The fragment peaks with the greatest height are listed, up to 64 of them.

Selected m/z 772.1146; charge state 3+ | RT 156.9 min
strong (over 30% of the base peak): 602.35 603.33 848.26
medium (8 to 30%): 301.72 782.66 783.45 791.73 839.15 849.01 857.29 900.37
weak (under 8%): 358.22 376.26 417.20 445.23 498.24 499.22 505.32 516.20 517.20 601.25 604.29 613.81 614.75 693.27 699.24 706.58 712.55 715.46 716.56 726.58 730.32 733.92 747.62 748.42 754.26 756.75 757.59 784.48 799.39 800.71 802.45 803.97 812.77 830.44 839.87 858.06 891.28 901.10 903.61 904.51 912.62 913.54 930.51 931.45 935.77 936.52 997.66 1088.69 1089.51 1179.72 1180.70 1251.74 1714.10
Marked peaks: 376.26 y1+, 505.32 y2+, 602.35 y3+, 301.72 y3++, 715.46 y4+, 802.45 y5+, 613.81 y9++, 900.37 y15++, 935.77 y16++, 445.23 b4+, 516.20 b5+, 930.51 b9+, 706.58 b14++, 800.71 b16++, 857.29 b17++, 498.24 b5-H2O+, 912.62 b9-H2O+, 791.73 b16-H2O++, 848.26 b17-H2O++, 499.22 b5-H2O+ M+1, 517.20 b5+ M+1, 603.33 y3+ M+1, 716.56 y4+ M+1, 931.45 b9+ M+1
Suggested sequence: VMTIAPGLFGTPLLTSLPEK(tmt)
Chance of being right: 99%
Mass error: -0.0 ppm
Intensity explained: 68%
Cleavages seen: 10 of 19
Protein match: 3-hydroxyacyl-CoA dehydrogenase type-2 (HSD17B10, Q99714)
Position in protein: 193-212
Neutral mass: 2313.322 Da
Order not fixed by the main ion series: V1-I4, P6-F9, G10-T11, P12-L14

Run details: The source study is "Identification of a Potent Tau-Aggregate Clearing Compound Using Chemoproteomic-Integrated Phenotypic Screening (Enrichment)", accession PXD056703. The sample was sourced from Homo sapiens. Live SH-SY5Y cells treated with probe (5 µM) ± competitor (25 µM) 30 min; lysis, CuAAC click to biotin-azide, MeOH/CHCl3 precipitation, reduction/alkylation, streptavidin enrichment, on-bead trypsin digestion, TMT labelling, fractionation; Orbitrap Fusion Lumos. The sample: strain: SH-SY5Y; material: cell lysate; extract: streptavidin enrichment of probe-labelled proteins. Proteins were subjected to digestion with trypsin. The instrument was Orbitrap Fusion Lumos, and the fragmentation method was CID. Fragments were measured at unit resolution, so match them within 0.5 m/z.